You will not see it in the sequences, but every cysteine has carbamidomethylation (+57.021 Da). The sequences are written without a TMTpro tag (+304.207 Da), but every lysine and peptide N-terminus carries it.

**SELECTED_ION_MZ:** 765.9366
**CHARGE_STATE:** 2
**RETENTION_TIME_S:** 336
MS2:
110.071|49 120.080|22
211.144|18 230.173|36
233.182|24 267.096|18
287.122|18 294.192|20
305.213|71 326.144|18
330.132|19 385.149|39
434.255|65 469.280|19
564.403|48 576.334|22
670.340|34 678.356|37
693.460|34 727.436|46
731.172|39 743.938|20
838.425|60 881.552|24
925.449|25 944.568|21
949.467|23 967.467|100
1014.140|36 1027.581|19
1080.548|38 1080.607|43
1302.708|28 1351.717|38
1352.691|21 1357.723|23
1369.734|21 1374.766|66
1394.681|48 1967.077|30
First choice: EQFEELK (45%); EQFEEIK (45%)
The sequence fits with Ile and with Leu.
Precursor neutral mass: 1529.859 Da
Peak labels under the best match: 120.080 immonium F | 305.213 whole tag | 434.255 b1 | 564.403 y2 | 838.425 b4 | 967.467 b5 | 1080.548 b6

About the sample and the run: Organism(s): Homo sapiens. The sample: run type: fraction series; material: spinal cord tissue; extract: high-pH reversed-phase peptide fraction; fraction: 57. Digestion enzyme: trypsin. Mass spectrometer Orbitrap Astral, fragmentation HCD.